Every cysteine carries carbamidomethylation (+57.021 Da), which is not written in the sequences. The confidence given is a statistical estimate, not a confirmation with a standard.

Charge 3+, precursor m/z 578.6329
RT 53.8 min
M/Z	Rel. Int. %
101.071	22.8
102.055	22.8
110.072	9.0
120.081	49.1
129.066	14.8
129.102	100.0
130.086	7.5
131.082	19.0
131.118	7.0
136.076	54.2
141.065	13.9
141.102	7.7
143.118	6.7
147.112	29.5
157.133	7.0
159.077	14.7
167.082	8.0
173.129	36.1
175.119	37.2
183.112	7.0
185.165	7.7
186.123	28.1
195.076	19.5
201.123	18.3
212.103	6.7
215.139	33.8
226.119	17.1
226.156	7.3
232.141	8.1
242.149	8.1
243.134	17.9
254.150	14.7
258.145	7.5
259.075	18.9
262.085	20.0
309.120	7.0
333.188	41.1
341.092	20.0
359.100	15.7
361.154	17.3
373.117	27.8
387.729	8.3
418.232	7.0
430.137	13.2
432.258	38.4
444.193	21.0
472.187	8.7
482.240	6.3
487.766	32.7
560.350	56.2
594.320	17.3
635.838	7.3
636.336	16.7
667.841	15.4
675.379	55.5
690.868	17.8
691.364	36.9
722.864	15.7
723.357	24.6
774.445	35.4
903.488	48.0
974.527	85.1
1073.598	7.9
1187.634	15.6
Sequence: ASIQM[Oxidation]NVAEVDKVTGR - 99%
PTMs: oxidation on M5
Formula: C71H124N22O26S
Theoretical neutral mass: 1732.8778 Da
Bonds covered: 13 of 15
Source protein: Small ribosomal subunit protein eS21 (RPS21, P63220)
Measured neutral mass: 1732.877 Da
Residues whose order the peaks leave open: A1-S2, I3-Q4
Matched peaks: 101.071 = immonium Q; 102.055 = immonium E; 131.082 = a2; 141.065 = b2-H2O; 159.077 = b2; 173.129 = SI-CO internal; 175.119 = y1; 183.112 = SI-H2O internal; 201.123 = SI internal; 232.141 = y2; 242.149 = IQ internal; 254.150 = b3-H2O; 258.145 = VTG internal; 262.085 = M[Oxidation]N internal; 333.188 = y3; 361.154 = M[Oxidation]NV internal; 387.729 = y7++; 432.258 = y4; 487.766 = y9++; 560.350 = y5; 594.320 = y11++; 635.838 = y12-CH4SO++; 667.841 = y12++; 675.379 = y6; 722.864 = y13-H2O++; 723.357 = y13-NH3++; 774.445 = y7; 903.488 = y8; 974.527 = y9; 1073.598 = y10; 1187.634 = y11

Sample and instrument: The sample analysed here came from Homo sapiens. Cell fractionation into secreted, cytoplasmic and nuclear proteins; bottom-up digestion; data-dependent LC-MS/MS on a Q Exactive Orbitrap; MaxQuant identification and label-free quantification. Conditions of this sample: strain: primary human umbilical vein endothelial cells (HUVEC); material: cells; extract: nuclear protein fraction; treatment: untreated control; method: Q Exactive, data-dependent label-free. Tandem mass spectra were obtained by HCD.